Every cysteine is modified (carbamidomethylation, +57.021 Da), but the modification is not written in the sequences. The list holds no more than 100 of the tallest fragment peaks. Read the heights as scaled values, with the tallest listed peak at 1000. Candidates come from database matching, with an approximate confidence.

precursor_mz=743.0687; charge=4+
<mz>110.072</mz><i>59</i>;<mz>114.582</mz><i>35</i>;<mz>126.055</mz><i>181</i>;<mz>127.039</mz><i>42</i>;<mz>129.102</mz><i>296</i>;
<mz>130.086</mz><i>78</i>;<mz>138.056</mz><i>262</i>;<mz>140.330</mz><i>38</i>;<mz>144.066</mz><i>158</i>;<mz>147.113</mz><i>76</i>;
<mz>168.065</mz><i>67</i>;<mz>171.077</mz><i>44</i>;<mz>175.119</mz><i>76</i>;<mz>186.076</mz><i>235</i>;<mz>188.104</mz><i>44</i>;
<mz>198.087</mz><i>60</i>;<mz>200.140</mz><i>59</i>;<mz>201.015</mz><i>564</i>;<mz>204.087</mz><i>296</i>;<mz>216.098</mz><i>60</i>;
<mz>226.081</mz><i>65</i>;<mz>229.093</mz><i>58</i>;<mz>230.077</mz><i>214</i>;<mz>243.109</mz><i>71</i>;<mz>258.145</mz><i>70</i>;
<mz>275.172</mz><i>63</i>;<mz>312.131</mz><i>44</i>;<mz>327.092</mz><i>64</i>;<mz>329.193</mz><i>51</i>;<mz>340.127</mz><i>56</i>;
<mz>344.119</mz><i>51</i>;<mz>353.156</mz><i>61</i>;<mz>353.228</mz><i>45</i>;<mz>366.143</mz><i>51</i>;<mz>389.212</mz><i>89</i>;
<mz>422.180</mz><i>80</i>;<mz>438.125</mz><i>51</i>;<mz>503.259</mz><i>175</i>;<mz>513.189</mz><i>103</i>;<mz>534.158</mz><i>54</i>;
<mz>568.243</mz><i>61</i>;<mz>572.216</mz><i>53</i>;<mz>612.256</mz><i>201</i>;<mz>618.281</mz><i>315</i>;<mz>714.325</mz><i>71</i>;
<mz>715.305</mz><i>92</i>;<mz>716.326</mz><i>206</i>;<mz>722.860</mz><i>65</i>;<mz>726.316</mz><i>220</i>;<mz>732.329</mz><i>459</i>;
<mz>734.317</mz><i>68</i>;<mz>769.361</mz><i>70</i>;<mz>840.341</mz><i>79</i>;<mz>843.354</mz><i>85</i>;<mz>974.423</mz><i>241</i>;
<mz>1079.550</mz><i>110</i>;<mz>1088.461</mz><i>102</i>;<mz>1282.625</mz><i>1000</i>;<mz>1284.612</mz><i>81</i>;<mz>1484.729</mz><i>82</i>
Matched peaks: 110.072 [immonium H], 129.102 [y1-H2O], 130.086 [y1-NH3], 147.113 [y1], 188.104 [a2], 198.087 [b2-H2O], 216.098 [b2], 258.145 [y2-NH3], 275.172 [y2], 344.119 [int NDN], 353.156 [b3], 389.212 [y3], 422.180 [y7-NH3++], 503.259 [y4], 513.189 [b4], 612.256 [b5], 618.281 [y5], 714.325 [y6-H2O], 715.305 [y6-NH3], 716.326 [y12++], 732.329 [y6], 840.341 [b7], 843.354 [y7-NH3], 974.423 [y8], 1088.461 [y9]
ID: NTHCVNNNQNDNIQNTNNQNDNNQK
Estimated probability: 99%
Molecular formula: C112H177N45O49S; Calculated mass: 2968.2462 Da; Precursor mass error: -0.2 ppm; Bonds covered: 14 of 24; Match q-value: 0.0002; Protein: Major royal jelly protein 2 (Mrjp2, O77061); Order taken from the database: N1-T2, N8-I13, Q14-T16, N18-Q19

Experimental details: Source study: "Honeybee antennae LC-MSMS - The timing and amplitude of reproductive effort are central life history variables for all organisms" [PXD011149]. The biological source of the sample is Apis mellifera. Proteins were digested with trypsin. MS used: Q Exactive.